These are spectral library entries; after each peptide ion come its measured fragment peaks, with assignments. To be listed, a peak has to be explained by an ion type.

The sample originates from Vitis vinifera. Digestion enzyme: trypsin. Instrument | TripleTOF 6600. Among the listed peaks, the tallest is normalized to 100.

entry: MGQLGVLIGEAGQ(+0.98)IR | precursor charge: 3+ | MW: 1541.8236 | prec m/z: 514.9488
m/z (Th);rel. int.;assignment
159.08;7;internal GE-CO
175.12;10;y1
187.07;33;internal GE
270.19;7;internal LGV
288.20;36;y2
317.13;7;b3
474.27;37;y4
487.24;7;b5
545.31;56;y5
586.31;39;b6
671.39;7;a7
674.35;13;y6
699.38;34;b7
713.36;7;y7-H2O
731.36;100;y7
844.45;15;y8
Estimated confidence: secure

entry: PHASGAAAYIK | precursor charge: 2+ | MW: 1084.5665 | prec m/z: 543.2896
m/z (Th);rel. int.;assignment
110.07;19;Imm-H
129.10;10;y1-H2O
130.08;7;y1-NH3
136.07;24;Imm-Y
147.11;21;y1
235.12;100;b2
423.25;13;y3
494.76;43;y10 2+
592.27;10;b7
663.31;10;b8
780.43;25;y8
826.39;17;b9
851.46;58;y9
Estimated confidence: secure